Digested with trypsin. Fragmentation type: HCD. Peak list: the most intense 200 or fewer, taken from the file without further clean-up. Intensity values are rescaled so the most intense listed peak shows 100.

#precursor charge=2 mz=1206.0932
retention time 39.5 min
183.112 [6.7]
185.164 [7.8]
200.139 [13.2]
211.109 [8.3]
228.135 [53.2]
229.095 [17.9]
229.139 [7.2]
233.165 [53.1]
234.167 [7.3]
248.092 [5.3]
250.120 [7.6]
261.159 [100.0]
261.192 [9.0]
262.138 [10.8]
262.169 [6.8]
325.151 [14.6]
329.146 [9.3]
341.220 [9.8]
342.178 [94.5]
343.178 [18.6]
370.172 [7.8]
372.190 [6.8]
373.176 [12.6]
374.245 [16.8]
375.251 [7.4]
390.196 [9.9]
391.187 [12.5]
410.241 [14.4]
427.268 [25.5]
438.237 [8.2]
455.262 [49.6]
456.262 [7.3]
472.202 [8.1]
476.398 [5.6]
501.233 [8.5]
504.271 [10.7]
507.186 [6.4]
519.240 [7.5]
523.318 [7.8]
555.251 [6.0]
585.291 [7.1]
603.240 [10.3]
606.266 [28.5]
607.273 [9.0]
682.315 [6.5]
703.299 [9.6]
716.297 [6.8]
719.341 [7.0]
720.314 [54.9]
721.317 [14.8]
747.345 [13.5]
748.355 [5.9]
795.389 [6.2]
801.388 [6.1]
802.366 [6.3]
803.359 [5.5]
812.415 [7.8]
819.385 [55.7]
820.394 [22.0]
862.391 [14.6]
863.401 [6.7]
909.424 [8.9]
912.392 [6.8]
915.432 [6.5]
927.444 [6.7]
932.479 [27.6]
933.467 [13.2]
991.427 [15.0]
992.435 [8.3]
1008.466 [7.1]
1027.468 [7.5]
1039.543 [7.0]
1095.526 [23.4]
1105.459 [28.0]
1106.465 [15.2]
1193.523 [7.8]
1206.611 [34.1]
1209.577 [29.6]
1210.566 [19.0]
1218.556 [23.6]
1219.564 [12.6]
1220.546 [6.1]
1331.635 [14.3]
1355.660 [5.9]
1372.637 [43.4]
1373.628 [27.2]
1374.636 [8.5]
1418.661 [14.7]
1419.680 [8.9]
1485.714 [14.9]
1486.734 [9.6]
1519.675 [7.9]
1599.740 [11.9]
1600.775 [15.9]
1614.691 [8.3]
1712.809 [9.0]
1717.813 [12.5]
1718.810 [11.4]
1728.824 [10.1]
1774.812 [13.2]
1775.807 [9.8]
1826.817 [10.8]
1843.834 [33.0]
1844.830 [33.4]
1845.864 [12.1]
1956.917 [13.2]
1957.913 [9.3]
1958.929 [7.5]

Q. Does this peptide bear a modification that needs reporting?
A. Negative.

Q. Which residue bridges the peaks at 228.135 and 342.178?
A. With a residue mass of 114.043, asparagine (N) matches the gap of 114.043.

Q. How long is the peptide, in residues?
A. 20 residues.

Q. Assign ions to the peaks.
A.
y2 261.159
b3 342.178
y7 819.385
y6 720.314
b2 228.135
b4 455.262
y11 1372.637
y15+i 1844.830
y15 1843.834
y10 1209.577
y5 606.266
y8 932.479
a4 427.268
y9 1095.526
y7+i 820.394
b3+i 343.178
int NN 229.095
y12 1485.714
y6+i 721.317
b3-NH3 325.151
y16 1956.917
a2 200.139
y3-NH3 373.176
y13 1599.740
y15-NH3 1826.817
y14 1728.824
y3 390.196
int NLI 341.220
y6-NH3 703.299
y16+i 1957.913
y5+i 607.273
b8-NH3 909.424
y4-H2O 501.233
b2-NH3 211.109
b4-NH3 438.237
int IDEN 472.202
b7 812.415
y4 519.240
y16+2i 1958.929
b4+i 456.262
b2+i 229.139
b9 1039.543
y3-H2O 372.190
y8-NH3 915.432
y7-NH3 802.366
b7-NH3 795.389

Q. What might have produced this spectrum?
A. INNLIDENLYNYIVNSEENK
Est. probability: 99%

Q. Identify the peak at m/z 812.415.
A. You are looking at b7 at m/z 812.415, which corresponds to the first 7 residues (INNLIDE), charge 1+.

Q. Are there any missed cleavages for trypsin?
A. No missed cleavages.

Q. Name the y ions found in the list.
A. y2, y3, y4, y5, y6, y7, y8, y9, y10, y11, y12, y13, y14, y15 and y16.